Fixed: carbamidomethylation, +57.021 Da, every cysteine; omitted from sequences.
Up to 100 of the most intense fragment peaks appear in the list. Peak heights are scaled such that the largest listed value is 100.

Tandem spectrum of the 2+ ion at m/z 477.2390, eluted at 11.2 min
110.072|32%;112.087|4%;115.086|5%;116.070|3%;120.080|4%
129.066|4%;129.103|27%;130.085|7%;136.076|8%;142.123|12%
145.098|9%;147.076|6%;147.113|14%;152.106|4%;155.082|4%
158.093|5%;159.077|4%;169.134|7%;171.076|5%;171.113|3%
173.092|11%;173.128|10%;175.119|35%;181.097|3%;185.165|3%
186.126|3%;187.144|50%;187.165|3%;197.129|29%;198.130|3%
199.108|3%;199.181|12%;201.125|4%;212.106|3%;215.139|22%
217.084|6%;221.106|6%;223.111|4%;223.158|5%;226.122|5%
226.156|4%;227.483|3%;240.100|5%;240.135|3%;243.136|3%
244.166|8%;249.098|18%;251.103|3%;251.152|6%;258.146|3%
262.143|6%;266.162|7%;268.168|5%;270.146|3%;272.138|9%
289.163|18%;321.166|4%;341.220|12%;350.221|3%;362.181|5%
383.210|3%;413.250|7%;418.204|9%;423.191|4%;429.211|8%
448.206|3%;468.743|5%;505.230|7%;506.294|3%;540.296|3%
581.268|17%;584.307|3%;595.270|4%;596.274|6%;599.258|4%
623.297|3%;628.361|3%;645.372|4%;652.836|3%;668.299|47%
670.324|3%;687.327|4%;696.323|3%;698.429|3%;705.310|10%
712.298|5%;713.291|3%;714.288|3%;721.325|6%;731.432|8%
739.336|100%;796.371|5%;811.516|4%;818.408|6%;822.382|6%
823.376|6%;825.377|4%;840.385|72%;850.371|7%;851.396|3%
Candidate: ITASYENR - 99%
Mods: none
Calculated monoisotopic mass: 952.4614 Da
Share of listed intensity explained: 52%
Protein: Junctional adhesion molecule A (F11R, Q9XT56)
Species: Bos taurus
Precursor neutral mass: 952.463 Da
Fragment annotation:
112.087 → imm. R-NH3
136.076 → imm. Y
145.098 → internal TA-CO
155.082 → internal TA-H2O
158.093 → y1-NH3
159.077 → internal AS
173.092 → internal TA
175.119 → y1
187.144 → a2
197.129 → b2-H2O
215.139 → b2
251.103 → internal SY
268.168 → b3-H2O
272.138 → y2-NH3
289.163 → y2
418.204 → y3
423.191 → internal TASY
581.268 → y4
668.299 → y5
721.325 → y6-H2O
739.336 → y6
822.382 → y7-H2O
840.385 → y7

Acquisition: Material from Bos taurus was analysed. Experimental condition: strain: Holstein; material: rumen epithelium. Proteins were digested with trypsin. The fragmentation method was HCD, and the measurements were made on Q Exactive HF.